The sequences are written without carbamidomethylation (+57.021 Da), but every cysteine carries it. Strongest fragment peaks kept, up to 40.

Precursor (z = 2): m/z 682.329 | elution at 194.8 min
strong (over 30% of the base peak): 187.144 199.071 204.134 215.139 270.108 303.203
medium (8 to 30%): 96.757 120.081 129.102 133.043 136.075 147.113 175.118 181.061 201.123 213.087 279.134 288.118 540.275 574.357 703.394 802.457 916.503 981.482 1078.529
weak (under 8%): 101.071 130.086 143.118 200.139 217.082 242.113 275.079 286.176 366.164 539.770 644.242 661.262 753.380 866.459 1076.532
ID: (+42.01)-SSACNVESAIVGK (confident)
Formula: C55H94N16O22S
Monoisotopic mass: 1362.6449 Da
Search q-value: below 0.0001
From protein: Glutamyl-tRNA synthetase (TRIADDRAFT_54976, B3RQG2)
Protein positions: 2-14
Observed mass: 1362.643 Da
Identified fragments:
y2: 204.134
y3: 303.203
b3-18: 270.108
b2-18: 199.071
b3: 288.118
y1-18: 129.102
y1: 147.113
y7: 703.394
imm C(cam): 133.043
y6: 574.357
y9: 916.503
y8: 802.457
b2: 217.082
y3-17: 286.176
y1-17: 130.086
b6: 661.262
y10: 1076.532
CN internal: 275.079
b6-17: 644.242

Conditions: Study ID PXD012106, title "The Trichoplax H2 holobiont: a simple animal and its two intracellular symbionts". Derived from Trichoplax sp. H2. Sample conditions: material: whole animals. enzyme=trypsin. Instrument = Q Exactive; fragmentation = HCD.